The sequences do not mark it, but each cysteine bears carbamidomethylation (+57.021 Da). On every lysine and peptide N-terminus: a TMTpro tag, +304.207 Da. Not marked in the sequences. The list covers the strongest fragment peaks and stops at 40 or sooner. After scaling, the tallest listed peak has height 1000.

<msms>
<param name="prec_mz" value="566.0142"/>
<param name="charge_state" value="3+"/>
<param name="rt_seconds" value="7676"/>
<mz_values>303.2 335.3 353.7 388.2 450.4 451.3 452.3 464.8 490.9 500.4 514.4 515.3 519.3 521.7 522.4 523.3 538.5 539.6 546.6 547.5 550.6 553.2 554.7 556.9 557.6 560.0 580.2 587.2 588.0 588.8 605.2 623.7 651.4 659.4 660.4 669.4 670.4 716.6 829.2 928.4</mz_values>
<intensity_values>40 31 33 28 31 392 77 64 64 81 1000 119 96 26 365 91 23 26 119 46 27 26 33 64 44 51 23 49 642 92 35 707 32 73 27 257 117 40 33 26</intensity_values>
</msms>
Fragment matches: 451.3 [y1 +K], 522.4 [y2 +A], 669.4 [y3 +F], 335.3 [y3^2], 490.9 [y6^2 +PDV], 519.3 [y7^2 +G], 659.4 [b4], 716.6 [b5 +G], 464.8 [b7^2 +PD], 514.4 [b8^2 +V], 588.0 [b9^2 +F], 623.7 [b10^2 +A], 651.4 [y3-H2O], 452.3 [y1 iso1], 523.3 [y2 iso1], 660.4 [b4 iso1], 670.4 [y3 iso1]
Shortlist: {"AAVIGPDVFAK": 0.99}
Precursor mass error: -0.5 ppm
Intensity explained: 79%
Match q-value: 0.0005
From protein: Epiplakin (EPPK1, P58107)
Protein positions: 670-680
Residues the ladder does not order: A1-I4, P6-D7

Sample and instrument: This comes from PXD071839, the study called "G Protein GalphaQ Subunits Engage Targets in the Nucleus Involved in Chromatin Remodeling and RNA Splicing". Species: Homo sapiens. Sample conditions: strain: HEK293A; material: cells; extract: streptavidin pulldown of biotinylated proteins; multiplexed conditions: Galphaq(Q209L)-TurboID, Galphaq(wild type)-TurboID, TurboID-CaaX control. Protease for the digest: trypsin. For these measurements the instrument was Orbitrap Fusion and fragmentation was done by CID. Fragments were measured at unit resolution, so match them within 0.5 m/z.